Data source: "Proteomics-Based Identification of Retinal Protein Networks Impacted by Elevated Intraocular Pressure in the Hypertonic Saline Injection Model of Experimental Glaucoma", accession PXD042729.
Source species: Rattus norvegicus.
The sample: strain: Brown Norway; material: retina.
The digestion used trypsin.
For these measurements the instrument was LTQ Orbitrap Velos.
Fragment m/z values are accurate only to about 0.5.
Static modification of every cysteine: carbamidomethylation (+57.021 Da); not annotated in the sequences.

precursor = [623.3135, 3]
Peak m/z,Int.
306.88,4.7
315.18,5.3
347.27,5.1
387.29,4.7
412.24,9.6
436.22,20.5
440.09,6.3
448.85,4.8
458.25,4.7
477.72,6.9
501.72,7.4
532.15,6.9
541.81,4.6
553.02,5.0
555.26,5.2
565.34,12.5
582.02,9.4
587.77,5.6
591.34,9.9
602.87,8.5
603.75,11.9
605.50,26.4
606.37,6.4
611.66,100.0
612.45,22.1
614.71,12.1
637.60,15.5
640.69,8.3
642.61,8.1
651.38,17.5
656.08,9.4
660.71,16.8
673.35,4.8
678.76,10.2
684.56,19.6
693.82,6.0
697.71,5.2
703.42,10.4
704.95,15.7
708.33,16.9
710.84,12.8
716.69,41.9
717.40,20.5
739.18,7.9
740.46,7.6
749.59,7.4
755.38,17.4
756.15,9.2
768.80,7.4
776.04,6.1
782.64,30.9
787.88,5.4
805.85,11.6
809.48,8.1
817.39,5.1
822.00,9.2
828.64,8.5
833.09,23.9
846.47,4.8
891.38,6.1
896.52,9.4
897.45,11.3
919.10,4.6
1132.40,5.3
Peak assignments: 306.88 (b6^2) | 412.24 (b8-H2O^2) | 436.22 (y4) | 448.85 (y8^2) | 555.26 (b5) | 603.75 (b11^2) | 651.38 (b12-H2O^2) | 660.71 (b12^2) | 716.69 (b13^2) | 740.46 (b7) | 749.59 (y7) | 782.64 (b14^2) | 828.64 (y15-H2O^2) | 833.09 (b15^2) | 896.52 (y8)
Top candidate: HGFNVGQTMFSLLMTGK [0.99]
Modified residues: none | Elemental formula: C83H130N22O23S2 | Matched intensity: 29% | Bond coverage: 10 of 16 | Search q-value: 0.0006 | Residues whose order the peaks leave open: H1-V5, T8-M9, G16-K17